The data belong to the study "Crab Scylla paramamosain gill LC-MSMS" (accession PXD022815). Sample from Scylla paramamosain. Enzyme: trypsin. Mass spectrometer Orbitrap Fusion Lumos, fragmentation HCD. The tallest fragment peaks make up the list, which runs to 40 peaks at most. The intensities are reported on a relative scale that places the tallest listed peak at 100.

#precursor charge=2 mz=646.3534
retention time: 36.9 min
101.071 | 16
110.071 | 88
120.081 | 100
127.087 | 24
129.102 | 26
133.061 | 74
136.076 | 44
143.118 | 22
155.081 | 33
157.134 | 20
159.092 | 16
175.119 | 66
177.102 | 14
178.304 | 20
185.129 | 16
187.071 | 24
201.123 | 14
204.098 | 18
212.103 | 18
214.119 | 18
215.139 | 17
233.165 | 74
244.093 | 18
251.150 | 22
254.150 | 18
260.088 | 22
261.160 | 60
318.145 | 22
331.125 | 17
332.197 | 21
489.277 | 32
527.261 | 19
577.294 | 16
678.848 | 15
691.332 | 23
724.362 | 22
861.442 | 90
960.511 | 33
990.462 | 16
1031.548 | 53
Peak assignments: 175.12 [y1], 489.28 [y4], 691.33 [y6], 861.44 [y8], 960.51 [y9], 1031.55 [y10], 261.16 [b2], 332.20 [b3], 233.17 [a2], 157.13 [int. LA-28], 185.13 [int. LA], 201.12 [int. LS], 331.13 [int. DNT], 120.08 [immonium F]
Best hit: FLAVGLSDNTVR (0.99)
Calculated monoisotopic mass: 1290.6932 Da; Precursor error: -0.7 ppm; Matched intensity: 48%; Cleavages seen: 6 of 11; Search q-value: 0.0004